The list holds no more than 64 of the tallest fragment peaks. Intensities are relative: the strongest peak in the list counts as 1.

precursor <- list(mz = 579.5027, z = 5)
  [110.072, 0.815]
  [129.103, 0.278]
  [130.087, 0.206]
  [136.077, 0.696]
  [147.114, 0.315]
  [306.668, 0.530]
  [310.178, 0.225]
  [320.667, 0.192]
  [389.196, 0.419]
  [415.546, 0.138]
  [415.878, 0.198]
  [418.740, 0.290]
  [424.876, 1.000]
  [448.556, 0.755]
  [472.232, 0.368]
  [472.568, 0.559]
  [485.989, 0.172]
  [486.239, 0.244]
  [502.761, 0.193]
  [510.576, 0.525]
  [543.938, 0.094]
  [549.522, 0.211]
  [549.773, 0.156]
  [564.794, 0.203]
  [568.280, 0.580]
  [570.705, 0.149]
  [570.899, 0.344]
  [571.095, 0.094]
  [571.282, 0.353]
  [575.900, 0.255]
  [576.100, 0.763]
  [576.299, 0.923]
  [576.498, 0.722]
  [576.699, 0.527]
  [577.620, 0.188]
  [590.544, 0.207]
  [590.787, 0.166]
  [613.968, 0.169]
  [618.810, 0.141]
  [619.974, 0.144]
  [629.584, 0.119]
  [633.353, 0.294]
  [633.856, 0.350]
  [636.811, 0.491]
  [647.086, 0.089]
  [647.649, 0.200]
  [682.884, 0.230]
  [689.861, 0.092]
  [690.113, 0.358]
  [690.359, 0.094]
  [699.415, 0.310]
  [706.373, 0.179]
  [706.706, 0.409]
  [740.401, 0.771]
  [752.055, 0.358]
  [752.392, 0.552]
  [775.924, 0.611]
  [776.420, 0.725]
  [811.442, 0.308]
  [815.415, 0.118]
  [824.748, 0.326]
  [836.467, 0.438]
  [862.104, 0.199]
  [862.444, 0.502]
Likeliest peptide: HKNPYHNLMHAADVTQTVHYLLYK
Match confidence: 99%
Modified residues: none; Molecular formula: C132H197N37O35S; Theoretical neutral mass: 2892.4494 Da; Bonds covered: 14 of 23; Residues the ladder does not order: H1-Y5, N7-L8, T15-Q16, T17-V18, Y20-L22
Marked peaks: 147.114 = y1, 310.178 = y2, 699.415 = y5, 836.467 = y6, 418.740 = y6++, 633.353 = y10++, 682.884 = y11++, 740.401 = y12++, 775.924 = y13++, 811.442 = y14++, 706.373 = y18+++, 752.055 = y19+++, 320.667 = b5++, 389.196 = b6++, 502.761 = b8++, 568.280 = b9++, 636.811 = b10++, 424.876 = b10+++, 448.556 = b11+++, 472.232 = b12+++, 510.576 = b13+++, 619.974 = b16+++, 862.104 = b22+++, 129.103 = y1-H2O, 130.087 = y1-NH3, 575.900 = prec-H2O^5, 576.100 = prec-NH3^5, 110.072 = imm. H, 136.077 = imm. Y, 472.568 = b12+++ isotope, 576.299 = prec-NH3^5 isotope, 576.498 = prec-NH3^5 2nd isotope, 576.699 = prec-NH3^5 3rd isotope, 633.856 = y10++ isotope, 706.706 = y18+++ isotope, 752.392 = y19+++ isotope, 776.420 = y13++ isotope, 862.444 = b22+++ isotope

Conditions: In terms of species, the sample is from Homo sapiens. Proteins were cut into peptides with trypsin. Fragmentation | HCD.